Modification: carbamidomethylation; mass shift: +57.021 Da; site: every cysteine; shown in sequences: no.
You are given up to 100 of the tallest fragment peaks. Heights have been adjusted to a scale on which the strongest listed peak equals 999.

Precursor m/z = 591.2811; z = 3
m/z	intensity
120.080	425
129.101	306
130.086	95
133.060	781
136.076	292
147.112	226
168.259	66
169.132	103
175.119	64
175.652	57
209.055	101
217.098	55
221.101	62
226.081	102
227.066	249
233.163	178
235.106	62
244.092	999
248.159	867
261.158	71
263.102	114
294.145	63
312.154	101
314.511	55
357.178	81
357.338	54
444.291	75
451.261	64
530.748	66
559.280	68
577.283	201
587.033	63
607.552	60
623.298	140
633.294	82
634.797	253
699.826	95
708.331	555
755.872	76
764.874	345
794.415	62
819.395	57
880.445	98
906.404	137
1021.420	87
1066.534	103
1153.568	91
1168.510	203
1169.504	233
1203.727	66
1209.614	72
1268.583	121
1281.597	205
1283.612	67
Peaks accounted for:
120.08 immonium F
129.10 y1-H2O
130.09 y1-NH3
136.08 immonium Y
147.11 y1
226.08 b2-H2O
227.07 b2-NH3
233.16 internal LF-CO
235.11 internal FD-CO
244.09 b2
248.16 y2
261.16 internal LF
263.10 internal FD
312.15 y5 2+
357.18 b3
577.28 y9 2+
623.30 y5
634.80 y10 2+
708.33 y11 2+
755.87 y12-H2O 2+
764.87 y12 2+
880.45 y7
1066.53 y8
1153.57 y9
1268.58 y10
Best hit: DQLFDSWTRPYDTK
Conf.: high
Chemical formula: C80H114N20O26 | Calculated mass: 1770.8213 Da | Share of listed intensity explained: 66% | Protein match: phospholipase A2 (ipla-3, G5EGD6) | Residues: 783-796 | Precursor neutral mass: 1770.821 Da | Residues the ladder does not order: D1-Q2, T8-R9, P10-D12

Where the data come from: The sample was taken from Caenorhabditis elegans. Experimental condition: material: embryos; treatment: heat stress (26 °C); extract: GFP-Trap immunoprecipitation. Protease: trypsin. Instrument used: Orbitrap Exploris 480. Fragmentation used: HCD.